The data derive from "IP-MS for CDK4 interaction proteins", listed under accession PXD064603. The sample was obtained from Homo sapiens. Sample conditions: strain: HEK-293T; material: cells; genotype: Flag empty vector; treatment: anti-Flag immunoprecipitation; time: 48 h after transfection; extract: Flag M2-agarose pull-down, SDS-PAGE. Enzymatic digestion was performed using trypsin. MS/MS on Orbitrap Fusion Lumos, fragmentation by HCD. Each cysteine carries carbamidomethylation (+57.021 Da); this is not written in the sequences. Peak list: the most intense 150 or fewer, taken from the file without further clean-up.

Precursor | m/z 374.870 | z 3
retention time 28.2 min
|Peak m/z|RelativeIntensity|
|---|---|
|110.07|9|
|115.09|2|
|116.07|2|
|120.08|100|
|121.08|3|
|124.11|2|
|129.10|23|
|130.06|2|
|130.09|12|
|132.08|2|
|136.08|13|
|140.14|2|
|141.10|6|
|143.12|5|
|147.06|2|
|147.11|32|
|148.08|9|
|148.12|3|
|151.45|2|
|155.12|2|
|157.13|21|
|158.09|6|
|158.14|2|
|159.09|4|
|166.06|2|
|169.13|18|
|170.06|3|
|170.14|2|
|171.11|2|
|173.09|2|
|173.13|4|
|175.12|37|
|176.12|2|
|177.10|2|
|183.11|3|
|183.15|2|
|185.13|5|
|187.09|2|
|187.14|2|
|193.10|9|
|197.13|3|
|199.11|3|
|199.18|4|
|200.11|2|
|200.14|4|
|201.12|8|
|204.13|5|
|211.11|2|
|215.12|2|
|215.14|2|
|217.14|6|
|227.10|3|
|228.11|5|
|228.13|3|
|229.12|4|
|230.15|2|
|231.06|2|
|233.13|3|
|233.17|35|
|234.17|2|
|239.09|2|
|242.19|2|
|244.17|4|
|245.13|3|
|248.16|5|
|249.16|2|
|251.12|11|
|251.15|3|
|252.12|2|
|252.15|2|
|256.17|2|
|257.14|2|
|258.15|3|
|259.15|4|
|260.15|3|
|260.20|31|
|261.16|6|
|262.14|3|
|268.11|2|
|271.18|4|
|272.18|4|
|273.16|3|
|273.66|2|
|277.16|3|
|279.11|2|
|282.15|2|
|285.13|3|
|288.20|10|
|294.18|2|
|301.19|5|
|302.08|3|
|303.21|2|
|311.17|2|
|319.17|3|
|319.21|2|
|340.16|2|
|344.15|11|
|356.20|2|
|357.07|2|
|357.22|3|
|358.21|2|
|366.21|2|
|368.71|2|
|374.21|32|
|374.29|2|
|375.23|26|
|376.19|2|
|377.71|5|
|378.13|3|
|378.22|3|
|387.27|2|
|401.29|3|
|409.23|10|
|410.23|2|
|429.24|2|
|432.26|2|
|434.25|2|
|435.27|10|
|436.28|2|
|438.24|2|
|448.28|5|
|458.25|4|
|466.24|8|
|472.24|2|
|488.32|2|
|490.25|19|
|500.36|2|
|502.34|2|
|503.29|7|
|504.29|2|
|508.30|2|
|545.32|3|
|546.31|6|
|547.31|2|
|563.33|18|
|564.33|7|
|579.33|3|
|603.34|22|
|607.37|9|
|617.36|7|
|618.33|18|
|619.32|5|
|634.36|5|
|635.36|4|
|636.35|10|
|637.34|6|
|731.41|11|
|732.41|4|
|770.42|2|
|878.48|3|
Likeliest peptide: LMFLDAERK, probability 99%
Elemental formula: C50H83N13O14S
Theoretical neutral mass: 1121.5903 Da
Share of listed intensity explained: 26%
Cleavages seen: 7 of 8
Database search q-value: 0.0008
Protein's organism: Homo sapiens
Precursor neutral mass: 1121.588 Da
What each peak is:
mz,ion
120.08,imm F
147.11,y1
129.10,y1-H2O
618.33,y5
130.09,y1-NH3
731.41,y6
503.29,y4
217.14,a2
619.32,y5+i
732.41,y6+i
878.48,y7
121.08,imm F+i
148.12,y1+i
245.13,b2
252.15,y4(2+)
432.26,y3
376.19,int FLD
303.21,y2
366.21,y6(2+)